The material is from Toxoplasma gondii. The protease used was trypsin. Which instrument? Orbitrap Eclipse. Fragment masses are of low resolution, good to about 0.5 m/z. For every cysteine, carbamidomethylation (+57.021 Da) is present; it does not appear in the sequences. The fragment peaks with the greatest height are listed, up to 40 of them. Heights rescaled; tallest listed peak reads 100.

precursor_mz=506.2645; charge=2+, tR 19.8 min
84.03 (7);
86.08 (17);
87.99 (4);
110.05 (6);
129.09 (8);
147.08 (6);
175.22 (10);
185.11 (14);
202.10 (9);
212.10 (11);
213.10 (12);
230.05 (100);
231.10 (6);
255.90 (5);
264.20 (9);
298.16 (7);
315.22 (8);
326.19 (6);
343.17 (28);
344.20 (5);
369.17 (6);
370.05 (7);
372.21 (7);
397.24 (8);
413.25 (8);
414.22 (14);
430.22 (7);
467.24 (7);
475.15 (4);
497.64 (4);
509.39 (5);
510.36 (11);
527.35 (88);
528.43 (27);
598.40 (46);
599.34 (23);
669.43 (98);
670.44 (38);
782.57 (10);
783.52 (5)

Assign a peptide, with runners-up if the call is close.
DNIAAPPGTR (secure)

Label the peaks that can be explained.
[(86.08, "L/I immonium"), (175.22, "y1"), (202.10, "a2"), (212.10, "b2-H2O"), (213.10, "b2-NH3"), (230.05, "b2"), (264.20, "y5++"), (326.19, "b3-NH3"), (343.17, "b3"), (397.24, "b4-NH3"), (413.25, "y4-NH3"), (414.22, "b4"), (430.22, "y4"), (467.24, "b5-H2O"), (509.39, "y5-H2O"), (510.36, "y5-NH3"), (527.35, "y5"), (528.43, "y5 iso1"), (598.40, "y6"), (599.34, "y6 iso1"), (669.43, "y7"), (670.44, "y7 iso1"), (782.57, "y8"), (783.52, "y8 iso1")]